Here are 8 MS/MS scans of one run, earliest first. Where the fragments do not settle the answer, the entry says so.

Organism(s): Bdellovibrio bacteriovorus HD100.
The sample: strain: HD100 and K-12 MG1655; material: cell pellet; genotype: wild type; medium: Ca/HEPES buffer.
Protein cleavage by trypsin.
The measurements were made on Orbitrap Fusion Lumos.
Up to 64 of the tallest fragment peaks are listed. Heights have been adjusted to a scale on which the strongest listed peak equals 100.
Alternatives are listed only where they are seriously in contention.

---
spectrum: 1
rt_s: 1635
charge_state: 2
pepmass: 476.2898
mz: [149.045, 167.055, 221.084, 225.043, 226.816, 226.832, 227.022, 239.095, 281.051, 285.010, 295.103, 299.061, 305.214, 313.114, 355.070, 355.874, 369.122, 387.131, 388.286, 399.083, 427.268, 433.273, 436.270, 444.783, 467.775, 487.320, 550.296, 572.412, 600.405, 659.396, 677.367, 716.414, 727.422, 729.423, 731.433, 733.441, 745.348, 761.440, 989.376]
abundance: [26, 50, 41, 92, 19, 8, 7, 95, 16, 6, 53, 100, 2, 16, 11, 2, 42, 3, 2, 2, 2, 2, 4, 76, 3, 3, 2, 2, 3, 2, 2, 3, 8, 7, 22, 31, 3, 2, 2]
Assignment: unassigned

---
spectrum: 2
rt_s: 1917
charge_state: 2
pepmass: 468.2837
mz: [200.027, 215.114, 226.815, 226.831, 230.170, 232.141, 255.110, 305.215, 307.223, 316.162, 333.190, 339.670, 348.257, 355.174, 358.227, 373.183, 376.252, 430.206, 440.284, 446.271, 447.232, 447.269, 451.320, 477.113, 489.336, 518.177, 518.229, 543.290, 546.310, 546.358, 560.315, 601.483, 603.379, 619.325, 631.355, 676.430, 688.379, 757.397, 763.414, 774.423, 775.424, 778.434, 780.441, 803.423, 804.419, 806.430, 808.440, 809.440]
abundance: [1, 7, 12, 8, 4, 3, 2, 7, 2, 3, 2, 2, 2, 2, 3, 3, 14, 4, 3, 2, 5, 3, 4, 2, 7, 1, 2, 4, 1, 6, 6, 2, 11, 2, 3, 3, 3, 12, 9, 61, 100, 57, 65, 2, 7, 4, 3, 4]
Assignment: (+304.21)-ALGGTGR (75%)
Fragment ions: 215.114: y2-NH3, 232.141: y2, 305.215: whole tag, 316.162: y3-NH3, 333.190: y3, 348.257: a1, 373.183: y4-NH3, 376.252: b1, 430.206: y5-NH3, 447.232: y5, 489.336: b2, 543.290: y6-NH3, 546.358: b3, 560.315: y6, 603.379: b4

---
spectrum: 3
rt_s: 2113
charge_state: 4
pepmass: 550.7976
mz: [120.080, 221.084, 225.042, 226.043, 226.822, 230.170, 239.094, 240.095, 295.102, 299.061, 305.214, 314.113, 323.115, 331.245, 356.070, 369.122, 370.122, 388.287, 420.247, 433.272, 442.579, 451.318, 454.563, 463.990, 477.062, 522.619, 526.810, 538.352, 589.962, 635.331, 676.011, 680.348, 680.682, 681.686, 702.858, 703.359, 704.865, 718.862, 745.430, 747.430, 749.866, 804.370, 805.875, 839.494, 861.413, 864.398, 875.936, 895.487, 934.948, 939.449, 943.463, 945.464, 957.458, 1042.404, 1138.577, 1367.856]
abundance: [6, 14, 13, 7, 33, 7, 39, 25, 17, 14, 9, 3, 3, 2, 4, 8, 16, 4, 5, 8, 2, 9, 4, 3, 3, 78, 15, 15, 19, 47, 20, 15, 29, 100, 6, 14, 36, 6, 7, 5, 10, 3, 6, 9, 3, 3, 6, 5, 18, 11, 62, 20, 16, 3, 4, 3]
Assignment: (+304.21)-QSDNRNEGRPGFSK(+304.21) (80%)
Fragment ions: 120.080: imm F, 305.214: whole tag, 420.247: y5 2+, 433.272: b1, 451.318: y1, 454.563: b9 3+, 522.619: y11 3+, 526.810: y7 2+, 538.352: y2, 635.331: b3, 749.866: b11-NH3 2+, 839.494: y5, 875.936: y13-NH3 2+

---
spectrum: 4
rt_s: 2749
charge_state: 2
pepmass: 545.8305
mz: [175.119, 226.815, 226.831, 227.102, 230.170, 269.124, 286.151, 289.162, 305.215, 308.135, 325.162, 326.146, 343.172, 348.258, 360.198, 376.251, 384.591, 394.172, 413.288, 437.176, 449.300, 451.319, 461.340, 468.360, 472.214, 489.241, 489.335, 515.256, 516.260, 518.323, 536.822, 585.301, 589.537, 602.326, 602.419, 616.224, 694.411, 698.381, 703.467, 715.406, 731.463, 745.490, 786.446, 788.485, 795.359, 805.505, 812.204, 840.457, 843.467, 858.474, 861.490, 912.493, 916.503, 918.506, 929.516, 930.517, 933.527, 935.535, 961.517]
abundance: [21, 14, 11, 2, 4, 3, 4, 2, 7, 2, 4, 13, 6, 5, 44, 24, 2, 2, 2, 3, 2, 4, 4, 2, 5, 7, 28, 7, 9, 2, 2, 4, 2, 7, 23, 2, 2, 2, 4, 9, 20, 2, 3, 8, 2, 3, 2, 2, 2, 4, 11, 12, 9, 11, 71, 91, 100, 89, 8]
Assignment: (+304.21)-AILEGQR (95%)
Modifications: a TMTpro tag on the N-terminus | Formula: C41[13C]7H84N12[15N]2O14
Fragment ions: 175.119: y1, 286.151: y2-NH3, 305.215: whole tag, 343.172: y3-NH3, 348.258: a1, 360.198: y3, 376.251: b1, 461.340: a2, 472.214: y4-NH3, 489.241: y4, 489.335: b2, 536.822: prec-H2O 2+, 585.301: y5-NH3, 602.326: y5, 602.419: b3, 698.381: y6-NH3, 703.467: a4, 715.406: y6, 731.463: b4, 788.485: b5

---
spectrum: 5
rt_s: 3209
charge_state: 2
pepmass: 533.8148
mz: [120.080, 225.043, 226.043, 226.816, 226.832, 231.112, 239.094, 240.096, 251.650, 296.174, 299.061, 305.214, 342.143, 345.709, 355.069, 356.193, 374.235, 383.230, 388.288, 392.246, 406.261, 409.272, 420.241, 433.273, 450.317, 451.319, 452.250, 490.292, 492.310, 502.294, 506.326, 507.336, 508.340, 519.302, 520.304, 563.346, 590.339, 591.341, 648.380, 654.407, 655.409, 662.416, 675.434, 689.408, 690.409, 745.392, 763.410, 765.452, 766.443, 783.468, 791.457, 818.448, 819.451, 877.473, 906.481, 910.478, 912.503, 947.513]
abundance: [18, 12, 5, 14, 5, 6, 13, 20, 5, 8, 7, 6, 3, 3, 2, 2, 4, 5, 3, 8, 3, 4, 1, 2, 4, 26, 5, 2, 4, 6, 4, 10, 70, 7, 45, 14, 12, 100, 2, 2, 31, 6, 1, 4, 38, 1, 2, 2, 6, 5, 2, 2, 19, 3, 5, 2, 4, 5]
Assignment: unidentified
Part of the spectrum fits: (+304.21)-SQAVEQFGK(+304.21) (3+, m/z 534.64): 451.319: y1, 508.340: y2, 520.304: b2, 591.341: b3, 655.409: y3, 690.409: b4, 783.468: y4, 819.451: b5, 947.513: b6

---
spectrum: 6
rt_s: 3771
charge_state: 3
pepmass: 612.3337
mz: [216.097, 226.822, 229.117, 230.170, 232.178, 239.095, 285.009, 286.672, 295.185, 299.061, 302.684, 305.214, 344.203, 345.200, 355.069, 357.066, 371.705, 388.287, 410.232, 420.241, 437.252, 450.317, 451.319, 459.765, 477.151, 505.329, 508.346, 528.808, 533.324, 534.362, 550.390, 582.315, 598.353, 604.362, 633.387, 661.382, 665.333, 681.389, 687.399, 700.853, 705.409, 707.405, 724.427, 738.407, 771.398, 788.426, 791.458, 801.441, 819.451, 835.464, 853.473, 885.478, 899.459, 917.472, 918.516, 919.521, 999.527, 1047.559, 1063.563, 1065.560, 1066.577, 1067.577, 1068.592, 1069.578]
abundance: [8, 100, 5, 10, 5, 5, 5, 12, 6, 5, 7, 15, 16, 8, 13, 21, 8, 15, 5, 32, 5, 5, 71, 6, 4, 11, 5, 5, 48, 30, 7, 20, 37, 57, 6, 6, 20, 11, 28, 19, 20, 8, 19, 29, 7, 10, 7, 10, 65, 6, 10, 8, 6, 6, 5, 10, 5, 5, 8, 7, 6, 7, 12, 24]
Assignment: no peptide assigned

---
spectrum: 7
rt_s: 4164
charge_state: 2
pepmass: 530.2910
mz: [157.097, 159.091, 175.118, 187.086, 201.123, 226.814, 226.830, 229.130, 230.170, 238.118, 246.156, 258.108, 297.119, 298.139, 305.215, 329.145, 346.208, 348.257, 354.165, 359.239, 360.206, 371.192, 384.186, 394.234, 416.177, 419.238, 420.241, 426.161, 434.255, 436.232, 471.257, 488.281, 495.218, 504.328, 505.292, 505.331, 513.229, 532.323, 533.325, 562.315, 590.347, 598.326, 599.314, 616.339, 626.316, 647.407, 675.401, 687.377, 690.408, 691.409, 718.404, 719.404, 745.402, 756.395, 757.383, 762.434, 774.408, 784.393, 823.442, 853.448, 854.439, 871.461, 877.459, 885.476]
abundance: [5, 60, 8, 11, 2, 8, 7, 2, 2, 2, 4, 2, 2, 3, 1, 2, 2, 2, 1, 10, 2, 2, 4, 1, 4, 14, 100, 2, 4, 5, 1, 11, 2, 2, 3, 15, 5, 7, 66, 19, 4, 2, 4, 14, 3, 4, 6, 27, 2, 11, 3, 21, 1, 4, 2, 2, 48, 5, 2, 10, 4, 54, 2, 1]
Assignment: none found
Part of the spectrum fits: (+304.21)-DIWPSAQEIAR (3+, m/z 530.63): 175.118: y1, 246.156: y2, 359.239: y3, 488.281: y4, 533.325: b2, 616.339: y5, 687.377: y6, 719.404: b3, 774.408: y7, 871.461: y8

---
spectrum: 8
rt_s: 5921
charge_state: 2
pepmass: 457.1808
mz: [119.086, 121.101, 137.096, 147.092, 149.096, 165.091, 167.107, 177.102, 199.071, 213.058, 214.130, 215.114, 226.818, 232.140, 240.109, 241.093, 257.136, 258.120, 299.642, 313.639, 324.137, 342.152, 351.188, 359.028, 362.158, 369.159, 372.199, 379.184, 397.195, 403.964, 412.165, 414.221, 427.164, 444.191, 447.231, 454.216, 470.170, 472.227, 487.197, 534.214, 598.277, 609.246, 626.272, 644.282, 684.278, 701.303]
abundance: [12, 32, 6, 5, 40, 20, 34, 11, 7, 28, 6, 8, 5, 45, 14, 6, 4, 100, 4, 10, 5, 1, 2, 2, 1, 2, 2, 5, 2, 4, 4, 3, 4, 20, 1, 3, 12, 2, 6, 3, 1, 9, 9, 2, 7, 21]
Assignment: unknown